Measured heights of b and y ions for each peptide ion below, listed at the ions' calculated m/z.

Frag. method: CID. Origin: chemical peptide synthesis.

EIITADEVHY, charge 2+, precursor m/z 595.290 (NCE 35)
1) (182.081,2) y1
2) (243.134,62) b2
3) (319.140,7) y2
4) (356.218,17) b3
5) (418.208,7) y3
6) (457.266,12) b4
7) (474.227,24) y8(2+)
8) (504.753,12) b9(2+)
9) (528.303,12) b5
10) (547.251,10) y4
11) (643.330,5) b6
12) (662.278,33) y5
13) (733.315,34) y6
14) (772.372,3) b7
15) (834.363,72) y7
16) (871.441,4) b8
17) (947.447,100) y8
18) (1008.500,6) b9

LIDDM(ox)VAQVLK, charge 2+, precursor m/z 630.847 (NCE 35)
1) (227.175,12) b2
2) (260.197,8) y2
3) (342.202,5) b3
4) (359.265,15) y3
5) (457.229,5) b4
6) (487.324,23) y4
7) (517.763,10) y9(2+)
8) (558.361,22) y5
9) (574.305,8) y10(2+)
10) (604.265,5) b5
11) (657.429,10) y6
12) (703.333,10) b6
13) (774.370,11) b7
14) (804.465,10) y7
15) (902.429,11) b8
16) (919.492,12) y8
17) (1001.497,17) b9
18) (1034.519,100) y9
19) (1114.581,26) b10
20) (1147.603,1) y10

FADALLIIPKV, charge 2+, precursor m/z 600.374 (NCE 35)
1) (219.113,8) b2
2) (246.181,7) y2
3) (334.140,6) b3
4) (343.234,100) y3
5) (398.289,2) y7(2+)
6) (405.177,7) b4
7) (456.318,95) y4
8) (491.321,2) y9(2+)
9) (518.261,27) b5
10) (526.839,2) y10(2+)
11) (541.834,6) b10(2+)
12) (569.402,34) y5
13) (631.345,32) b6
14) (682.486,36) y6
15) (744.429,84) b7
16) (795.570,13) y7
17) (857.513,93) b8
18) (866.607,5) y8
19) (954.566,5) b9
20) (981.634,20) y9
21) (1052.671,1) y10
22) (1082.661,1) b10

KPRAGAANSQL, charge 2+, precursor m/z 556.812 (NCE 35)
1) (226.155,3) b2
2) (260.160,7) y2
3) (382.256,4) b3
4) (383.720,2) b8(2+)
5) (427.236,28) b9(2+)
6) (444.238,3) y9(2+)
7) (453.293,4) b4
8) (461.235,3) y4
9) (491.265,100) b10(2+)
10) (492.765,15) y10(2+)
11) (510.315,2) b5
12) (581.352,4) b6
13) (652.389,9) b7
14) (731.368,2) y8
15) (766.432,13) b8
16) (853.464,12) b9
17) (887.469,4) y9
18) (984.522,11) y10

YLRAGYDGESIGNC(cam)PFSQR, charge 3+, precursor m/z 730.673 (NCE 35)
1) (252.650,1) b4(2+)
2) (269.143,1) y4(2+)
3) (277.155,2) b2
4) (303.178,6) y2
5) (317.669,9) y5(2+)
6) (362.692,2) b6(2+)
7) (390.210,26) y3
8) (397.684,18) y6(2+)
9) (420.206,5) b7(2+)
10) (433.256,2) b3
11) (448.717,11) b8(2+)
12) (454.706,7) y7(2+)
13) (483.217,20) y8(2+)
14) (504.293,3) b4
15) (513.238,7) b9(2+)
16) (537.278,11) y4
17) (539.759,29) y9(2+)
18) (556.754,19) b10(2+)
19) (561.314,2) b5
20) (583.275,11) y10(2+)
21) (613.296,43) b11(2+)
22) (634.331,91) y5
23) (641.807,31) b12(2+)
24) (647.796,6) y11(2+)
25) (676.307,8) y12(2+)
26) (698.828,33) b13(2+)
27) (724.378,13) b6
28) (778.844,67) b14(2+)
29) (794.361,24) y6
30) (815.352,4) y14(2+)
31) (827.370,11) b15(2+)
32) (839.405,8) b7
33) (843.862,6) y15(2+)
34) (879.381,5) y16(2+)
35) (896.426,9) b8
36) (900.904,7) b16(2+)
37) (908.404,27) y7
38) (944.420,19) b17(2+)
39) (957.432,7) y17(2+)
40) (965.426,100) y8
41) (1008.449,9) b18(2+)
42) (1013.974,5) y18(2+)
43) (1025.469,14) b9
44) (1078.510,3) y9
45) (1112.501,14) b10
46) (1225.585,16) b11
47) (1282.606,5) b12
48) (1294.584,2) y11
49) (1396.649,3) b13

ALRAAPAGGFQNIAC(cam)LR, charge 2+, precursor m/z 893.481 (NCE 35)
1) (288.203,2) y2
2) (341.230,21) b3
3) (354.711,1) b8(2+)
4) (412.267,9) b4
5) (448.234,7) y3
6) (456.756,6) b10(2+)
7) (483.304,21) b5
8) (511.266,1) y8(2+)
9) (519.271,12) y4
10) (577.807,5) b12(2+)
11) (580.357,2) b6
12) (603.806,1) y11(2+)
13) (632.355,10) y5
14) (634.349,20) b13(2+)
15) (651.394,9) b7
16) (652.332,13) y12(2+)
17) (669.867,3) b14(2+)
18) (687.851,4) y13(2+)
19) (708.415,6) b8
20) (723.370,2) y14(2+)
21) (746.398,11) y6
22) (749.883,4) b15(2+)
23) (765.437,11) b9
24) (801.420,20) y15(2+)
25) (806.425,6) b16(2+)
26) (857.962,15) y16(2+)
27) (874.456,12) y7
28) (912.505,10) b10
29) (1021.525,6) y8
30) (1040.564,12) b11
31) (1078.546,9) y9
32) (1135.568,24) y10
33) (1154.607,15) b12
34) (1206.605,11) y11
35) (1267.691,17) b13
36) (1303.658,100) y12
37) (1338.728,22) b14
38) (1374.695,19) y13
39) (1445.732,30) y14
40) (1498.758,6) b15
41) (1611.842,15) b16

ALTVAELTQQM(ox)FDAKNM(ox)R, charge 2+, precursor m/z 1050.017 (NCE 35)
1) (436.197,20) y3
2) (635.329,100) y5
3) (750.356,20) y6
4) (957.956,20) y16(2+)
5) (1172.519,40) y9
6) (1401.625,60) y11
7) (1464.704,40) b13

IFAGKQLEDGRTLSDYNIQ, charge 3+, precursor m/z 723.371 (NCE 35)
1) (260.160,1) y2
2) (705.828,2) y12(2+)
3) (715.394,3) b13(2+)
4) (758.456,2) b7
5) (816.423,6) b15(2+)
6) (897.955,10) b16(2+)
7) (954.976,39) b17(2+)
8) (1002.525,4) b9
9) (1011.518,100) b18(2+)

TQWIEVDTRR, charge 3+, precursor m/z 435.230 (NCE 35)
1) (216.638,5) y3(2+)
2) (230.114,11) b2
3) (323.685,2) y5(2+)
4) (388.206,2) y6(2+)
5) (416.193,2) b3
6) (444.749,7) y7(2+)
7) (529.277,2) b4
8) (537.788,100) y8(2+)
9) (601.817,2) y9(2+)
10) (658.320,4) b5

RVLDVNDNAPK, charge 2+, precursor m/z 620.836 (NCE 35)
1) (244.166,57) y2
2) (256.177,2) b2
3) (315.203,6) y3
4) (369.261,6) b3
5) (429.246,63) y4
6) (463.738,2) b8(2+)
7) (484.288,79) b4
8) (499.257,14) b9(2+)
9) (544.273,5) y5
10) (547.783,1) b10(2+)
11) (583.356,8) b5
12) (658.315,6) y6
13) (697.399,8) b6
14) (757.384,57) y7
15) (812.426,91) b7
16) (872.411,4) y8
17) (926.469,15) b8
18) (985.495,3) y9
19) (997.506,100) b9
20) (1084.563,4) y10
21) (1094.559,1) b10